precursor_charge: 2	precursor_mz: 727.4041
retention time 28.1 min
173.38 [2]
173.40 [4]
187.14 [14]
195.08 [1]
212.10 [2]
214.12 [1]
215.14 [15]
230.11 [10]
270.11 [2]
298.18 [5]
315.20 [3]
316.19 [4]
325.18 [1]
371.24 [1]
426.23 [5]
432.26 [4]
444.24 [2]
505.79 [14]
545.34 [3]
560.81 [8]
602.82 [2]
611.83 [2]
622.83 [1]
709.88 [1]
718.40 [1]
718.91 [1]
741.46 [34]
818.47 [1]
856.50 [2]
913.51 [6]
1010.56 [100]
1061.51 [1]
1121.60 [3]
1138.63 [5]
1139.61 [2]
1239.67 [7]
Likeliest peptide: TLTQPGDPVIVSAR
Match probability: 99%
Other contenders: none in contention
Modified residues: none | Elemental formula: C63H108N18O21 | Calculated monoisotopic mass: 1452.7936 Da | Backbone bonds with an ion: 8 of 13 | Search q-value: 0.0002 | Source protein: L-allo-threonine aldolase (ltaA, A0A0D8FWA9) | Residues: 68-81 | Species: Ferrimicrobium acidiphilum | Neutral mass: 1452.794 Da
Peak labels:
173.38 [2] "?"
173.40 [4] "?"
187.14 [14] "a2"
195.08 [1] "?"
212.10 [2] "int TQ-H2O"
214.12 [1] "?"
215.14 [15] "b2"
230.11 [10] "int TQ"
270.11 [2] "int PGD"
298.18 [5] "b3-H2O"
315.20 [3] "?"
316.19 [4] "b3"
325.18 [1] "?"
371.24 [1] "y7++"
426.23 [5] "b4-H2O"
432.26 [4] "y4"
444.24 [2] "b4"
505.79 [14] "y10++"
545.34 [3] "y5"
560.81 [8] "y11-H2O++"
602.82 [2] "?"
611.83 [2] "y12-NH3++"
622.83 [1] "?"
709.88 [1] "?"
718.40 [1] "parent-H2O++"
718.91 [1] "?"
741.46 [34] "y7"
818.47 [1] "?"
856.50 [2] "y8"
913.51 [6] "y9"
1010.56 [100] "y10"
1061.51 [1] "?"
1121.60 [3] "y11-NH3"
1138.63 [5] "y11"
1139.61 [2] "?"
1239.67 [7] "y12"

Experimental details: Sample organism: Ferrimicrobium acidiphilum DSM 19497. The sample: run type: fraction series; strain: DSM 19497; material: cells; fraction: basic reverse phase fraction 07. Enzymatic digestion was performed using trypsin. Acquisition: HCD on Orbitrap Fusion.